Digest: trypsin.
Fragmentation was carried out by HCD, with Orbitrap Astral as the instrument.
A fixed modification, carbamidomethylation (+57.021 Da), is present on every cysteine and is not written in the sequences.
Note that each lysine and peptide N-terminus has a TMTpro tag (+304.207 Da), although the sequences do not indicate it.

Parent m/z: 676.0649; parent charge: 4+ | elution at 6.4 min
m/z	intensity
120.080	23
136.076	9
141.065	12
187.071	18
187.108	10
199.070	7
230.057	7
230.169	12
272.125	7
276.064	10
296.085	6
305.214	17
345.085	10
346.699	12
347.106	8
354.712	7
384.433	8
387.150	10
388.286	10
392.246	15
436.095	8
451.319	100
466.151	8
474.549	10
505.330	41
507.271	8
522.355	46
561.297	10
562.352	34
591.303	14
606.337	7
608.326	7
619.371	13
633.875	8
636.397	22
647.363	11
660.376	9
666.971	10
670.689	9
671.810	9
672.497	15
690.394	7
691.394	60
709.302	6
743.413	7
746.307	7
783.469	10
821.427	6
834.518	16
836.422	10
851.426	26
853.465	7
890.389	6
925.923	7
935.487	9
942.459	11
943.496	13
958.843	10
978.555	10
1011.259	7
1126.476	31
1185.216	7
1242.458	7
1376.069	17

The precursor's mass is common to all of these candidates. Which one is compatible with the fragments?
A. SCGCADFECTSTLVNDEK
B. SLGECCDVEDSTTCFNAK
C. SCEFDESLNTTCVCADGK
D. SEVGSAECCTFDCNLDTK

It is B, SLGECCDVEDSTTCFNAK. Matched b and y ion counts: 2 for A, 12 for B, 2 for C and 2 for D.

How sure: high, 99%
Peak identities:
120.080  F immonium
187.071  internal-GE
276.064  internal-CD
305.214  intact tag
392.246  b1
436.095  internal-CCD
451.319  y1
505.330  b2
522.355  y2
562.352  b3
619.371  y3-NH3
636.397  y3
671.810  precursor-NH3++++
691.394  b4
783.469  y4
851.426  b5
925.923  y13++
943.496  y5
1126.476  b7